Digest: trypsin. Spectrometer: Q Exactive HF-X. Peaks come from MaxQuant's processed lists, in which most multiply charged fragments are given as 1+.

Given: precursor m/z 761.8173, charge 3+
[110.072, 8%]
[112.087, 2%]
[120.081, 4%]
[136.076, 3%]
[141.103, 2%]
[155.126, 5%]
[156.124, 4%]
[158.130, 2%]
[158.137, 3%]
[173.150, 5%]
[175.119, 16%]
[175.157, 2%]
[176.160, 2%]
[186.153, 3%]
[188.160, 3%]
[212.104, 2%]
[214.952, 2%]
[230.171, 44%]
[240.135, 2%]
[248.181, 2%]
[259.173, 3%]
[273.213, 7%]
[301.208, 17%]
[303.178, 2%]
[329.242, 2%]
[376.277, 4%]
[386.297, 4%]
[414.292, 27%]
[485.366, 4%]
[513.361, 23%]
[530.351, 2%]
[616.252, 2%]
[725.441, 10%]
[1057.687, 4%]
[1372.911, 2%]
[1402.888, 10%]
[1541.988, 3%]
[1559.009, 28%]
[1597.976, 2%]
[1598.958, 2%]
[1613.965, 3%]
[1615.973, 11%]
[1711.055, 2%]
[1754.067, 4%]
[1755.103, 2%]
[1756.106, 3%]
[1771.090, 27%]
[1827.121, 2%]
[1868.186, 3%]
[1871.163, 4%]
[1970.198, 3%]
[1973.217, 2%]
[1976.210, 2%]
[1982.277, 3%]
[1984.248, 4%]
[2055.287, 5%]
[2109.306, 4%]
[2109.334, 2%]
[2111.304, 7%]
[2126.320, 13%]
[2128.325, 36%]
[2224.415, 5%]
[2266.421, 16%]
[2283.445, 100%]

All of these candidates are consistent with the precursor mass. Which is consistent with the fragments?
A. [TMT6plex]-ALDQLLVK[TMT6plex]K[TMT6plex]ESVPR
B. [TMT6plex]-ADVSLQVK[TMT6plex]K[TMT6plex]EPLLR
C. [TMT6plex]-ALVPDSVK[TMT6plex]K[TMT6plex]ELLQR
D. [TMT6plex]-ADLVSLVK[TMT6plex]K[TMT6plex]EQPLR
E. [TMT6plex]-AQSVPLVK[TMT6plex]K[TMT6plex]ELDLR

Answer: C
Number of matched b and y ions: 5 for A, 4 for B, 12 for C, 5 for D and 3 for E.

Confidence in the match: secure, 99%
What each peak is: 112.087 is immonium R-NH3 | 175.119 is y1 | 230.171 is cleaved tag | 273.213 is a1 | 301.208 is b1 | 303.178 is y2 | 386.297 is a2 | 414.292 is b2 | 485.366 is a3 | 513.361 is b3 | 725.441 is b5 | 1372.911 is y7 | 1541.988 is y9-NH3 | 1559.009 is y9 | 1754.067 is y11-NH3 | 1755.103 is b10 | 1756.106 is b10 isotope | 1771.090 is y11 | 1868.186 is b11 | 2109.334 is b13 | 2283.445 is p